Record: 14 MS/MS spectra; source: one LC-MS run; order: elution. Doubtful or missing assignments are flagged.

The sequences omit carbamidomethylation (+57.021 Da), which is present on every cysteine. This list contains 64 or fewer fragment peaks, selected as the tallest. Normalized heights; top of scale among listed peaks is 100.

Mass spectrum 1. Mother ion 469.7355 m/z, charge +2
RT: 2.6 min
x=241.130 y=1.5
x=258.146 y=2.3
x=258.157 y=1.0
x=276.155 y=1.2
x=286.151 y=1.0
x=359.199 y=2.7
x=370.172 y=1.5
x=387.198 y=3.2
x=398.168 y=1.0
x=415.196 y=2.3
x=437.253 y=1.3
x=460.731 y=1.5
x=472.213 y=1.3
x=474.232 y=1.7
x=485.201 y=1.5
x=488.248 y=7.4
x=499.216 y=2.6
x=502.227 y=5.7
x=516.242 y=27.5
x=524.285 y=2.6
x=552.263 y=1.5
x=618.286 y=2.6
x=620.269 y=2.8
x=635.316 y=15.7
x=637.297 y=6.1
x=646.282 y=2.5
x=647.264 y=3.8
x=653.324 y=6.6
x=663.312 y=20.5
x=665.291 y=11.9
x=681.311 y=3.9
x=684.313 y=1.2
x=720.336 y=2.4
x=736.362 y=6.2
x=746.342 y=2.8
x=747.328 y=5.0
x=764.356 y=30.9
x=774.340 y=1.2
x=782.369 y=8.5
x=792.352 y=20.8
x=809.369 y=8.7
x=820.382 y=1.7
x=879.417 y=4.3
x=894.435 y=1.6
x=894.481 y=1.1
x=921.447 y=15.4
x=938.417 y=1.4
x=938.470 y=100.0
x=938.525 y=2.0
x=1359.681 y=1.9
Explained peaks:
276.16 → y2
552.26 → y4
681.31 → y5
258.16 → b2
387.20 → b3
516.24 → b4
663.31 → b5
792.35 → b6
258.15 → y2-H2O
820.38 → y6-NH3
241.13 → b2-NH3
370.17 → b3-NH3
499.22 → b4-NH3
646.28 → b5-NH3
774.34 → b6-H2O
359.20 → a3
488.25 → a4
635.32 → a5
764.36 → a6
460.73 → precursor-H2O++
415.20 → internal REE
Putative peptide: TREEFEK
ID confidence: 0.85
Runners-up: none of these (0.15)
Calculated monoisotopic mass: 937.4505 Da | Cleavages seen: 5 of 6

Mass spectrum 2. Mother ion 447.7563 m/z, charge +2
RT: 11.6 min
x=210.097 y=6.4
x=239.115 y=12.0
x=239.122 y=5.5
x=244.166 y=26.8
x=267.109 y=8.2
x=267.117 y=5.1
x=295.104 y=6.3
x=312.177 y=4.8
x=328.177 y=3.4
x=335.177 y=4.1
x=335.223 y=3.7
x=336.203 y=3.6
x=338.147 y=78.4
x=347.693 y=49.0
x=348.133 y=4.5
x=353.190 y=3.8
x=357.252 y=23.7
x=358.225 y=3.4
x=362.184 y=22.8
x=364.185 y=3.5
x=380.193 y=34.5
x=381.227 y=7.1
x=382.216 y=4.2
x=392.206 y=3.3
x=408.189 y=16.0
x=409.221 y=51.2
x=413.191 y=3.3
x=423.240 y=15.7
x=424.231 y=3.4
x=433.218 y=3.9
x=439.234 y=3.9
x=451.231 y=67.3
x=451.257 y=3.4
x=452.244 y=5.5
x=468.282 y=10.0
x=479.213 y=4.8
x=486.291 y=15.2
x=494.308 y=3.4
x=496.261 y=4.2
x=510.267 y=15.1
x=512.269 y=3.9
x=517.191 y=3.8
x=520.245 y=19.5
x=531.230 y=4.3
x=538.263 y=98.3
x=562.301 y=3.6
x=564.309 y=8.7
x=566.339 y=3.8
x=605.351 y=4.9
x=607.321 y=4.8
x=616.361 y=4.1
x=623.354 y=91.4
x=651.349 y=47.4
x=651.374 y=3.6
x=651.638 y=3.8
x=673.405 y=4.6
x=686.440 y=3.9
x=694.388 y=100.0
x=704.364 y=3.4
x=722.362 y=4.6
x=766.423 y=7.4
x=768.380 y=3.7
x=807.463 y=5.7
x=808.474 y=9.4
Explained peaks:
244.17 → y2
357.25 → y3
486.29 → y4
623.35 → y5
312.18 → y5++
694.39 → y6
347.69 → y6++
807.46 → y7
409.22 → b4
538.26 → b5
651.35 → b6
468.28 → y4-H2O
605.35 → y5-H2O
520.25 → b5-H2O
381.23 → a4
510.27 → a5
239.12 → internal HE-CO
267.11 → internal HE
338.15 → internal AHE
362.18 → internal HEL-H2O
380.19 → internal HEL
451.23 → internal LAHE
Putative peptide: SLAHELPK
ID confidence: 0.95
Calculated monoisotopic mass: 893.4971 Da | Cleavages seen: 6 of 7

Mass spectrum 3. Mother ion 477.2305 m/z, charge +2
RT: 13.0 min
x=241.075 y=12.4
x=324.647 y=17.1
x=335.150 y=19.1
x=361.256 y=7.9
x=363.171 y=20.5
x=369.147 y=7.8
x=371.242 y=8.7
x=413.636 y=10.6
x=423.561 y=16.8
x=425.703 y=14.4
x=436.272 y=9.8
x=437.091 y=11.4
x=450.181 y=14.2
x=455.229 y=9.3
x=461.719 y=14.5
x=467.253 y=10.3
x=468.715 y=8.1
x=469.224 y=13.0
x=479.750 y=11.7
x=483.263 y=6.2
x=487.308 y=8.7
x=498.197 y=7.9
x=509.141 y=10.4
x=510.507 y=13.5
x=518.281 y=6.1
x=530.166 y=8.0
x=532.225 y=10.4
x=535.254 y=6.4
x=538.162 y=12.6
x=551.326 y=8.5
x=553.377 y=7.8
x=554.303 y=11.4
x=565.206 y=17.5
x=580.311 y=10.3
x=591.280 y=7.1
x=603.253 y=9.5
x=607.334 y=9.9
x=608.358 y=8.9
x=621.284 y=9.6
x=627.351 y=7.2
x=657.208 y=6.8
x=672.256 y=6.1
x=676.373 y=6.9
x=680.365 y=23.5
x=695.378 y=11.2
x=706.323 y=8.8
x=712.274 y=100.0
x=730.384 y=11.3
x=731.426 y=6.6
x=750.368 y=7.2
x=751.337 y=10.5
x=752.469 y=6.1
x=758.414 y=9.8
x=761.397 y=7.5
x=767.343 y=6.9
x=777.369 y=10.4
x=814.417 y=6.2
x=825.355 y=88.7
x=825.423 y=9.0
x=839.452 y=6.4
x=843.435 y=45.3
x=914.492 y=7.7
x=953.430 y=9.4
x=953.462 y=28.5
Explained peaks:
335.15 → y2
450.18 → y3
565.21 → y4
712.27 → y5
825.36 → y6
371.24 → b3-H2O
361.26 → a3
468.72 → precursor-NH3++
538.16 → internal FDDC
Putative peptide: KLFDDCR
ID confidence: 0.90
Calculated monoisotopic mass: 952.4437 Da | Cleavages seen: 5 of 6

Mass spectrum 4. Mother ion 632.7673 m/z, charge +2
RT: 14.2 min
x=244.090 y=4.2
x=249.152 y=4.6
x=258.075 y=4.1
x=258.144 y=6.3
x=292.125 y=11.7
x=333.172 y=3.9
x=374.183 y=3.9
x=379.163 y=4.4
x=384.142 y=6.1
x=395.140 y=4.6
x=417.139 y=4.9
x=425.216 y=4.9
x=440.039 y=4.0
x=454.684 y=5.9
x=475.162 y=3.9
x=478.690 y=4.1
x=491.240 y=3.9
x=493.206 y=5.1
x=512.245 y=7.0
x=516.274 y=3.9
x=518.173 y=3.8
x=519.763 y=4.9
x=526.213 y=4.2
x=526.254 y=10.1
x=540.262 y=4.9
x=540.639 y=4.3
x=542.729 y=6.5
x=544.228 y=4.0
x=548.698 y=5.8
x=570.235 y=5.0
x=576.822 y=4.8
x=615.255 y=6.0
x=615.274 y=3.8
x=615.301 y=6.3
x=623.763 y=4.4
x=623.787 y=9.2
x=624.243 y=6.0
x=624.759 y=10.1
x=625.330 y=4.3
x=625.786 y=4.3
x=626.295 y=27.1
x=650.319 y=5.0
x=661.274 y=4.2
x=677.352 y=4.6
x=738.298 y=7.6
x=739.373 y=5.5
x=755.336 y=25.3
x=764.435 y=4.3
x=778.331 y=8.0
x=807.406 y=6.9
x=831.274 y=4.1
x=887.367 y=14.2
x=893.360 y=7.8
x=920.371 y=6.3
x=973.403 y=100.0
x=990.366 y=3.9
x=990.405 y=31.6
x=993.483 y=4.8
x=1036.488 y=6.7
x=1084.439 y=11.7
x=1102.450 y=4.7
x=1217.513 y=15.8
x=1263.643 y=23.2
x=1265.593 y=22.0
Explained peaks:
425.22 → y3
512.25 → y4
626.30 → y5
755.34 → y6
973.40 → y8
292.13 → b2
379.16 → b3
738.30 → y6-NH3
478.69 → y8-NH3++
1084.44 → y9-NH3
542.73 → y9-NH3++
623.76 → precursor-H2O++
624.24 → precursor-NH3++
Putative peptide: YQSMENSSYR
ID confidence: 0.90
Calculated monoisotopic mass: 1263.5190 Da | Cleavages seen: 6 of 9

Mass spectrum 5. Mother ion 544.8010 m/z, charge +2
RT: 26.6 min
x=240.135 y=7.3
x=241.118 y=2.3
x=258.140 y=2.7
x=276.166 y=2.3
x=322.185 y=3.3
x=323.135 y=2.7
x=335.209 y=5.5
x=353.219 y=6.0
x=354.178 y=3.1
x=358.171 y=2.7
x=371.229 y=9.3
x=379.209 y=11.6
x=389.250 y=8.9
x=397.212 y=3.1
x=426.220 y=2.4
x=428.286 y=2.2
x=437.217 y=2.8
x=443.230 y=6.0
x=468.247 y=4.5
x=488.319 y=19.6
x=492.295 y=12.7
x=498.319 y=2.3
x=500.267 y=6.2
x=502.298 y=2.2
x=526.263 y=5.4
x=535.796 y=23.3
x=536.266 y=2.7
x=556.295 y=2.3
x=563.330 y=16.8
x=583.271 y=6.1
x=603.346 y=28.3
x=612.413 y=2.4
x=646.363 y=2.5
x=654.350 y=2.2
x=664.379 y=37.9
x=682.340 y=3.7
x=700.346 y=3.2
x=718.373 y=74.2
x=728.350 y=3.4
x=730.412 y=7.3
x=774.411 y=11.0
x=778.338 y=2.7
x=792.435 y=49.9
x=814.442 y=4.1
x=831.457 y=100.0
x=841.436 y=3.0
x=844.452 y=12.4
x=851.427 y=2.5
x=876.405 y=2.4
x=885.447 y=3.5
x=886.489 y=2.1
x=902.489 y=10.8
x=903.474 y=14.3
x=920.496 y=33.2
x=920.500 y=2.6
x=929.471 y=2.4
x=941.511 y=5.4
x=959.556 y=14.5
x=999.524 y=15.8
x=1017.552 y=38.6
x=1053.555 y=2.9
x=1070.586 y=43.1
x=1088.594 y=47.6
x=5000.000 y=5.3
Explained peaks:
322.19 → y2
379.21 → y3
492.30 → y4
563.33 → y5
664.38 → y6
792.44 → y7
920.50 → y8
1017.55 → y9
526.26 → b5
646.36 → y6-H2O
902.49 → y8-H2O
903.47 → y8-NH3
500.27 → y9-H2O++
535.80 → precursor-H2O++
354.18 → internal PQQ
358.17 → internal QQT
Putative peptide: APQQTAIGFR
ID confidence: 0.99
Calculated monoisotopic mass: 1087.5774 Da | Cleavages seen: 8 of 9

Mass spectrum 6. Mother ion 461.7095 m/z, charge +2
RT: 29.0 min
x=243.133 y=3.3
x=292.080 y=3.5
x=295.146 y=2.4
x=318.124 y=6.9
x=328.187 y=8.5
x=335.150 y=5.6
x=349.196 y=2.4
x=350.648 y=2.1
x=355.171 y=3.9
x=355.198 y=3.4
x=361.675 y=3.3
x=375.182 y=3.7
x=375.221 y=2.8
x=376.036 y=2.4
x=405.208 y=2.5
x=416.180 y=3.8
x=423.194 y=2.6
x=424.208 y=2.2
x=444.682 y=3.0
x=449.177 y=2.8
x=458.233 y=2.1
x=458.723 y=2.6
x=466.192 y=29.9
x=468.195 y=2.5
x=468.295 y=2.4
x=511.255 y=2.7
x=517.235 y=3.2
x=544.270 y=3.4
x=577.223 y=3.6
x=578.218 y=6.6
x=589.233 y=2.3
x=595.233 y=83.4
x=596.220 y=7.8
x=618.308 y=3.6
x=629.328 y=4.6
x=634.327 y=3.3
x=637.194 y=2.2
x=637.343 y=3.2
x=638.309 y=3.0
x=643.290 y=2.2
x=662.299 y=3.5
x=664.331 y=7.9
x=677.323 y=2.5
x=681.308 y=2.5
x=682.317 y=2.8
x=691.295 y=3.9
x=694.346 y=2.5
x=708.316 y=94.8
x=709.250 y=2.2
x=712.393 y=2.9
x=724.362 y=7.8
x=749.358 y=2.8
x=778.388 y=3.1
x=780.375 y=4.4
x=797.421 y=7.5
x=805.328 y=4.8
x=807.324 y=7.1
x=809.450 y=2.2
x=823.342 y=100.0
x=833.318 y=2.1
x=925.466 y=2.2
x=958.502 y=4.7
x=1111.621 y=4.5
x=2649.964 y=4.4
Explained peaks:
335.15 → y2
466.19 → y3
595.23 → y4
708.32 → y5
823.34 → y6
328.19 → b3
318.12 → y2-NH3
577.22 → y4-H2O
691.30 → y5-NH3
805.33 → y6-H2O
243.13 → internal LE
292.08 → internal MC
Putative peptide: VDLEMCR
ID confidence: 0.95
Calculated monoisotopic mass: 921.4048 Da | Cleavages seen: 5 of 6

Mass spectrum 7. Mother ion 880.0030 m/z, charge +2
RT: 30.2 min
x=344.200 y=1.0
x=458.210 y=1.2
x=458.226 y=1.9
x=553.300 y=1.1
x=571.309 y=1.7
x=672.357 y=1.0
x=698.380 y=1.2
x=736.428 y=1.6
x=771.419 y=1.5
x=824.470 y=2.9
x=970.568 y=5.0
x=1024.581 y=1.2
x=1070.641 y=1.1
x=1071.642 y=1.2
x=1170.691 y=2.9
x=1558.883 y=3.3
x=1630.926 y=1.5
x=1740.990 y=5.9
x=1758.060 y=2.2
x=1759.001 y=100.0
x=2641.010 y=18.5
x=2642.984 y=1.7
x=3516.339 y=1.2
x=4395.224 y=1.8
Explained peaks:
970.57 → y8
1170.69 → y10
736.43 → y13++
1558.88 → y14
458.23 → b5-H2O
571.31 → b6-H2O
672.36 → b7-H2O
771.42 → b8-H2O
698.38 → b13-H2O++
1759.00 → precursor
Putative peptide: TVSSTLTVPLREEAKK
ID confidence: 0.90
Calculated monoisotopic mass: 1757.9887 Da | Cleavages seen: 4 of 15

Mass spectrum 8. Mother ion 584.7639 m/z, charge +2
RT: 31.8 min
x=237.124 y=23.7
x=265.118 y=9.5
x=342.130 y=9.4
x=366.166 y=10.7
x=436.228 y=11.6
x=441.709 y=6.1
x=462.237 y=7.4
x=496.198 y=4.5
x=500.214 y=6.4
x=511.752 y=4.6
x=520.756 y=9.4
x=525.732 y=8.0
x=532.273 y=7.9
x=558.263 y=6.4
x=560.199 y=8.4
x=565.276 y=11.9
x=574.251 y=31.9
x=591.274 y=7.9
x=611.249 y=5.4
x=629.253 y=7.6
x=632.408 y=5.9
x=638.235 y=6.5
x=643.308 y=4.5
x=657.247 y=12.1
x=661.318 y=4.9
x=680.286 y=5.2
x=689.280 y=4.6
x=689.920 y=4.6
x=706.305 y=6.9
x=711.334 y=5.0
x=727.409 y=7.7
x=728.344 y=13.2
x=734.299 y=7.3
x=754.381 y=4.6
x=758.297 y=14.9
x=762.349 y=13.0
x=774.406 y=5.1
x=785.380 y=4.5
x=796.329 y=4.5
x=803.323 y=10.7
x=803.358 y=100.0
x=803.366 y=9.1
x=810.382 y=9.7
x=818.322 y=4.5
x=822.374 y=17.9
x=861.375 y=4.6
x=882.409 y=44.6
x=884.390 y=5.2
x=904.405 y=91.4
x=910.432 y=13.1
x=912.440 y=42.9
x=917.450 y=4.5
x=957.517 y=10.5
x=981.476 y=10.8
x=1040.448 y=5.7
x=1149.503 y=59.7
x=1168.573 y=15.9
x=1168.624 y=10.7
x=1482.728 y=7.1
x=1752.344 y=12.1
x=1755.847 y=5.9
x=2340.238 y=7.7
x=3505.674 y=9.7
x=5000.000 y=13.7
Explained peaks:
462.24 → y3
591.27 → y4
706.31 → y5
803.36 → y6
904.41 → y7
265.12 → b2
366.17 → b3
574.25 → y4-NH3
689.28 → b6-H2O
237.12 → a2
342.13 → internal PDE
560.20 → internal DEWE
657.25 → internal PDEWE
Putative peptide: TYTPDEWEK
ID confidence: 0.95
Calculated monoisotopic mass: 1167.5084 Da | Cleavages seen: 5 of 8

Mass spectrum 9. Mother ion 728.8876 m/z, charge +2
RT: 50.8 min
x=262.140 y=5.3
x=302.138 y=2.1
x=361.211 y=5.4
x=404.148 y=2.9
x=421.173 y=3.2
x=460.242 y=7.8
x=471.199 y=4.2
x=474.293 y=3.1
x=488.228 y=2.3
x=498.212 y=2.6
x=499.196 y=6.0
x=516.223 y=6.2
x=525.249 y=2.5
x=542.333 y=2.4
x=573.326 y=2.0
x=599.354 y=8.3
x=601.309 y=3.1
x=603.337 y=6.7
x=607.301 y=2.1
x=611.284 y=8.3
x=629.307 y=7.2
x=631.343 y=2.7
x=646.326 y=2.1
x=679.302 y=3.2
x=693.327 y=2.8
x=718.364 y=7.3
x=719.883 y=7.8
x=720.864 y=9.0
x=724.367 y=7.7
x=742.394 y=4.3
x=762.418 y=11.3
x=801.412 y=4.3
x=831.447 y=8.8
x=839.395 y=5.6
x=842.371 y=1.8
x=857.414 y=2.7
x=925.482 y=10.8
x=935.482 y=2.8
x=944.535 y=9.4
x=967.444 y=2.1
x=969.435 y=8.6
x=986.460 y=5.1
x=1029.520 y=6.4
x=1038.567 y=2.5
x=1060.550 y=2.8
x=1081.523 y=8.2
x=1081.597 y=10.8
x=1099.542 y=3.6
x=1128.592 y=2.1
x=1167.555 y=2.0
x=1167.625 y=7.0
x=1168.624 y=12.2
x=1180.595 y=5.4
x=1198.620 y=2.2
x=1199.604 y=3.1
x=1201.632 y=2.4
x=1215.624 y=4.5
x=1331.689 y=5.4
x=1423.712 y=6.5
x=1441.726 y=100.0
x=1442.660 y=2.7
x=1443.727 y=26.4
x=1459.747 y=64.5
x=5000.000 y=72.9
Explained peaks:
460.24 → y4
573.33 → y5
801.41 → y7
1029.52 → y9
1128.59 → y10
1215.62 → y11
719.88 → precursor-H2O++
Putative peptide: QLSVDINNLPSEK
ID confidence: 0.90
Calculated monoisotopic mass: 1455.7569 Da | Cleavages seen: 6 of 12

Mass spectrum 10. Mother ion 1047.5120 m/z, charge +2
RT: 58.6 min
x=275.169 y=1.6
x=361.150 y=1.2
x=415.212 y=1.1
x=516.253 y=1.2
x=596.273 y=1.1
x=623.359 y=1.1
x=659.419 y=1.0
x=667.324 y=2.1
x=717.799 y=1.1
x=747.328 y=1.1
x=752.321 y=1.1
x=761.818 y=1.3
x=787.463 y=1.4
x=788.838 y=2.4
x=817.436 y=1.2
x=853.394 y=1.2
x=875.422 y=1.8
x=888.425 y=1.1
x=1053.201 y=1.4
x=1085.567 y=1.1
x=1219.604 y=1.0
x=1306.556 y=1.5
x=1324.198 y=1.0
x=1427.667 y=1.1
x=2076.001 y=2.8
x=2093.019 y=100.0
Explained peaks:
275.17 → y2
659.42 → y6
787.46 → y7
1219.60 → y11
1427.67 → y13
667.32 → b5
875.42 → b7
761.82 → b13++
Putative peptide: FMQLFAHDDSDQSALIQK
ID confidence: 0.60
Runners-up: FMQLFAHNDSDQSALIQK at M+1 (0.30)

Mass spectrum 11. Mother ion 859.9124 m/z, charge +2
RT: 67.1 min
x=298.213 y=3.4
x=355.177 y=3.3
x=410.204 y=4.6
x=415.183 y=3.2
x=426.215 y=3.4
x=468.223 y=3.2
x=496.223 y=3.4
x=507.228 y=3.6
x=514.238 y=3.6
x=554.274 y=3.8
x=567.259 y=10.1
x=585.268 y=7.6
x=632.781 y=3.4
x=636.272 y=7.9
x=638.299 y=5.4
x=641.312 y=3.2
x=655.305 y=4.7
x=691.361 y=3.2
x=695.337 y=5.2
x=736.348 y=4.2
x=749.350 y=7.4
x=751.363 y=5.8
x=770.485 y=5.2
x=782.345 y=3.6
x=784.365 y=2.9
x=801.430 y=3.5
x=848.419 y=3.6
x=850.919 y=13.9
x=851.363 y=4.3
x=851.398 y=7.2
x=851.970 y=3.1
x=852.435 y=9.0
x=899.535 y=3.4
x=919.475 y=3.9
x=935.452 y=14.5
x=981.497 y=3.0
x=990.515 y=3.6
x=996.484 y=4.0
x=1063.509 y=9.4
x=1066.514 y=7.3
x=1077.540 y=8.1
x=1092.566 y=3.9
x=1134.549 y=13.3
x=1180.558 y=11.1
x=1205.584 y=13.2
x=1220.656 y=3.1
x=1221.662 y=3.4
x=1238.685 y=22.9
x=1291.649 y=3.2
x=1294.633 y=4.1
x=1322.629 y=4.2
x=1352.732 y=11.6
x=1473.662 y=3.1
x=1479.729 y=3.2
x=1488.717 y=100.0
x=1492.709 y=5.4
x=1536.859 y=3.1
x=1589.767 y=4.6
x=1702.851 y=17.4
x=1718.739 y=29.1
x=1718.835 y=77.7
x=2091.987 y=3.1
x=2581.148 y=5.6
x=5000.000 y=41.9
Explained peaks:
507.23 → y4
1063.51 → y9
1134.55 → y10
1205.58 → y11
1488.72 → y13
1589.77 → y14
585.27 → b5
736.35 → y13-NH3++
496.22 → b4-H2O
567.26 → b5-H2O
638.30 → b6-H2O
1066.51 → b10-H2O
851.40 → precursor-NH3++
355.18 → internal PWA
426.22 → internal PWAA
Putative peptide: ETPWAAESVIQNMDK
ID confidence: 0.90
Calculated monoisotopic mass: 1717.7981 Da | Cleavages seen: 6 of 14

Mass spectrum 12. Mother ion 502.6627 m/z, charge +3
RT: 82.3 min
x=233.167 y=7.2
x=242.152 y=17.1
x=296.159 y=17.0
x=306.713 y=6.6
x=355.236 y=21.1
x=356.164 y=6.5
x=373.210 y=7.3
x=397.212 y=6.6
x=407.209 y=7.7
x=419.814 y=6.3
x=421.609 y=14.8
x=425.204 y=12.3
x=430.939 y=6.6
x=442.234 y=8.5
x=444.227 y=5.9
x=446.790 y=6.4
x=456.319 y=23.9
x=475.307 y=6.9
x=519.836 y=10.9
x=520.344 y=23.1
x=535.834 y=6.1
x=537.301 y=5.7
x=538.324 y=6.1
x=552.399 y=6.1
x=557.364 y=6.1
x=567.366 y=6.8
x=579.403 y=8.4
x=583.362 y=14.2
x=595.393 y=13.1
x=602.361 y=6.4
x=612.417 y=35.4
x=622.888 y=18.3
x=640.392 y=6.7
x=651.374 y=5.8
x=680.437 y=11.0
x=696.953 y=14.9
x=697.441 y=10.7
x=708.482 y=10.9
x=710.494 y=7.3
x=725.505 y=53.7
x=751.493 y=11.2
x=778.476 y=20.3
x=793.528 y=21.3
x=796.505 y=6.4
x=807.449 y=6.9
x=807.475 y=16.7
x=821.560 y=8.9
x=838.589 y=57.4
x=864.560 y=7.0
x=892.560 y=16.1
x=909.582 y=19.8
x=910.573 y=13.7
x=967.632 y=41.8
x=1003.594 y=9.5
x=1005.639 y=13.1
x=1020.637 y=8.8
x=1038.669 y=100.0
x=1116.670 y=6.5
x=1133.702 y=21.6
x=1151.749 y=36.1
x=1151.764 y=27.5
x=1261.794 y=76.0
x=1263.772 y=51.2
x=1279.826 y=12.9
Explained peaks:
456.32 → y4
612.42 → y5
306.71 → y5++
725.51 → y6
838.59 → y7
967.63 → y8
1038.67 → y9
519.84 → y9++
1151.75 → y10
1279.83 → y11
696.95 → y12++
355.24 → b3
680.44 → b12++
595.39 → y5-NH3
708.48 → y6-NH3
821.56 → y7-NH3
1261.79 → y11-H2O
651.37 → b6-NH3
242.15 → internal LQ
Putative peptide: LLQLAEILRPVLK
ID confidence: 0.99
Calculated monoisotopic mass: 1504.9705 Da | Cleavages seen: 10 of 12

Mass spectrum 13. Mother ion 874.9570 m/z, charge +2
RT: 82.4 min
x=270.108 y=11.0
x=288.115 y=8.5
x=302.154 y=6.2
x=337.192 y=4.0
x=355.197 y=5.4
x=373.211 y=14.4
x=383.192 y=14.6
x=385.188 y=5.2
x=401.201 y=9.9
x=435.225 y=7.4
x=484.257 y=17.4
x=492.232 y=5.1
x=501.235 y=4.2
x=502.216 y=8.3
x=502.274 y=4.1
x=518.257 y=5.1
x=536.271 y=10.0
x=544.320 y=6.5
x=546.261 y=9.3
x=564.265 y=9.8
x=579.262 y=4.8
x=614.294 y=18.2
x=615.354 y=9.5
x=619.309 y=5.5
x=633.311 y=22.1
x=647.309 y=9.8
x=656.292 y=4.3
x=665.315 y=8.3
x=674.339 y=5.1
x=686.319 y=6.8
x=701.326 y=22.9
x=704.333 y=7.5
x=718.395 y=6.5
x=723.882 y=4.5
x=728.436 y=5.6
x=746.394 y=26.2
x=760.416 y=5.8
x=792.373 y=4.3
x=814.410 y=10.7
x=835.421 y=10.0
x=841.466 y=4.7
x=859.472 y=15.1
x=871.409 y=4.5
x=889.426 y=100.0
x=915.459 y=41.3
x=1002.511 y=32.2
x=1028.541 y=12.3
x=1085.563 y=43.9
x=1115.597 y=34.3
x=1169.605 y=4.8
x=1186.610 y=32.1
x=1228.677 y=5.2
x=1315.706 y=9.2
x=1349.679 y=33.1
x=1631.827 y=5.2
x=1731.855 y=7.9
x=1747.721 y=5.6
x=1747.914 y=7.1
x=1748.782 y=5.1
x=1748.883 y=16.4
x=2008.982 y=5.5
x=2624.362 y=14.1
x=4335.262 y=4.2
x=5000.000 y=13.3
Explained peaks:
492.23 → y4
579.26 → y5
502.27 → y9++
615.35 → y11++
302.15 → b3
633.31 → b6
746.39 → b7
859.47 → b8
674.34 → y6-H2O
502.22 → b5-H2O
841.47 → b8-H2O
718.40 → a7
Putative peptide: MAVMSLLLPTLSEESK
ID confidence: 0.45
Runners-up: MAVMSLLLPTISEESK (0.45)

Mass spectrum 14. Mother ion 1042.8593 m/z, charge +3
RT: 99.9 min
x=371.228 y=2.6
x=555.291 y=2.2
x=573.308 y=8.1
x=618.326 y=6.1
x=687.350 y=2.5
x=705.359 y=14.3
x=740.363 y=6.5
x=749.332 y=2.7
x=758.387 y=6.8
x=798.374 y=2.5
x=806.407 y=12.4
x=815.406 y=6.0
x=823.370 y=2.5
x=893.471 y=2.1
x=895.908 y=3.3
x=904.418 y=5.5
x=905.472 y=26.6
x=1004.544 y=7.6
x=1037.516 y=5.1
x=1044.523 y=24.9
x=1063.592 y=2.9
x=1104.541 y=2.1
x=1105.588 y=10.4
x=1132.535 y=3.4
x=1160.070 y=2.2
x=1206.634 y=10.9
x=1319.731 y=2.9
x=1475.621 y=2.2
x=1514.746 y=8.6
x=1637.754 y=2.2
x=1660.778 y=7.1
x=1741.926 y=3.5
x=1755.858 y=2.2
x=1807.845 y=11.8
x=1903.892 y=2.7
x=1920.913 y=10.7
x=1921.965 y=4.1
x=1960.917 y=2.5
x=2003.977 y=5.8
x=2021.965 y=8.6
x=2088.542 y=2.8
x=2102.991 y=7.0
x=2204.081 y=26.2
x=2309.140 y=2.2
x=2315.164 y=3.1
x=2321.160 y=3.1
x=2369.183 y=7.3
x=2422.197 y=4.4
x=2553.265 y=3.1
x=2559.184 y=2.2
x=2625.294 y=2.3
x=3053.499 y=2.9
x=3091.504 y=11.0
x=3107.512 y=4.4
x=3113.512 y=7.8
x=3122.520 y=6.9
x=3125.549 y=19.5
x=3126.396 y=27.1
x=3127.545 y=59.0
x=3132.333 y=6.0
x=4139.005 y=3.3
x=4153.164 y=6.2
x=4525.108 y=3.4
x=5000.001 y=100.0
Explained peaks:
705.36 → y6
1660.78 → y14
1807.85 → y15
904.42 → y15++
1920.91 → y16
2021.97 → y17
1105.59 → b10
1206.63 → b11
1319.73 → b12
2422.20 → b21
687.35 → y6-H2O
895.91 → y15-NH3++
1903.89 → y16-NH3
2003.98 → y17-H2O
Putative peptide: EKVKASGIEYTIFVNGIFM(ox)DYFASPQR
ID confidence: 0.60
Runners-up: none of these (0.40)

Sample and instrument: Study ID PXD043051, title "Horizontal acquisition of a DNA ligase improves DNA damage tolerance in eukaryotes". The sample is from Adineta vaga. Conditions of this sample: material: whole animal soluble protein extract. The digestion used trypsin. Which instrument? timsTOF Pro.